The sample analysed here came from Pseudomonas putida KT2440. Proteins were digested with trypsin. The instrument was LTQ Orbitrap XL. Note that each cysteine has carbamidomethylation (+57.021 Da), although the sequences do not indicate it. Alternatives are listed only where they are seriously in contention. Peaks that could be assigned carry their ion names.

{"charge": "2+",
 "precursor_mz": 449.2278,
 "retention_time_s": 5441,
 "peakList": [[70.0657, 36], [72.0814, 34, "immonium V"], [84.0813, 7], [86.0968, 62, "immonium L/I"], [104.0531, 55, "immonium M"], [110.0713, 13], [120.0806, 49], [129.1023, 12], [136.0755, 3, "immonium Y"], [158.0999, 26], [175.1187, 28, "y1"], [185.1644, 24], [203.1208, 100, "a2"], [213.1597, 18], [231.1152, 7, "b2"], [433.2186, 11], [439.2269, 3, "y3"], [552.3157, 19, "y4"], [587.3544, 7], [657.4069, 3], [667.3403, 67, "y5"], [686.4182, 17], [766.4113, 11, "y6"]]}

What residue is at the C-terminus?
Arginine [R].

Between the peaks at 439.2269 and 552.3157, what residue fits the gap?
A difference of 113.0888 is observed; it matches leucine or isoleucine (L/I), residue mass 113.0841.

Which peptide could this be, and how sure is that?
- MVDLYTR - near certain

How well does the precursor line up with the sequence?
m/z (calc) = 449.2286; error = -1.7 ppm.

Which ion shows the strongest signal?
The identity of the m/z 203.1208 peak is a2: the first 2 residues (MV), charge 1+, minus CO.

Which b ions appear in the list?
b2.

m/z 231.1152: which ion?
The peak at m/z 231.1152 is the ion b2, which here means the first 2 residues (MV), charge 1+.